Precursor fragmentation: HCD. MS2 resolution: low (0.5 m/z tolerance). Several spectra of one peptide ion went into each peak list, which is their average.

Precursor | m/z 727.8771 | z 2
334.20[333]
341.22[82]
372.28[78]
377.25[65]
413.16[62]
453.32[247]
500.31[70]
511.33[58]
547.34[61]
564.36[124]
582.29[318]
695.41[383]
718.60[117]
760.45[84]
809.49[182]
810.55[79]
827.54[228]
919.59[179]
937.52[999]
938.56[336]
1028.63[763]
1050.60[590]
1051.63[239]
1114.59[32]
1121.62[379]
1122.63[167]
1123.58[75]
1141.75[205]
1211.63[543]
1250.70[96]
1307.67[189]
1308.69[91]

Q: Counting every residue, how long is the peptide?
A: Residues: 13.

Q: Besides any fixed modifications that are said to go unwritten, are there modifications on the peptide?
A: Yes, it has a heavy SILAC label on L8.

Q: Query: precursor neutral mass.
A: A neutral mass of 1453.740 Da follows from (m/z − 1.00728) × 2.

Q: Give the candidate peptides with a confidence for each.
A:
1. FGEAIELL(+6)EQGDK: very high, 99%

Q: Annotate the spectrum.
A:
937.52	y8+
1050.60	y9+
695.41	y6+
1121.62	y10+
938.56	y8+ 13C
334.20	b3+
1051.63	y9+ 13C
1307.67	y12+
919.59	y8-H2O+
1122.63	y10+ 13C
1250.70	y11+
1308.69	b12+
760.45	b7+
500.31	b5-H2O+
377.25	a4+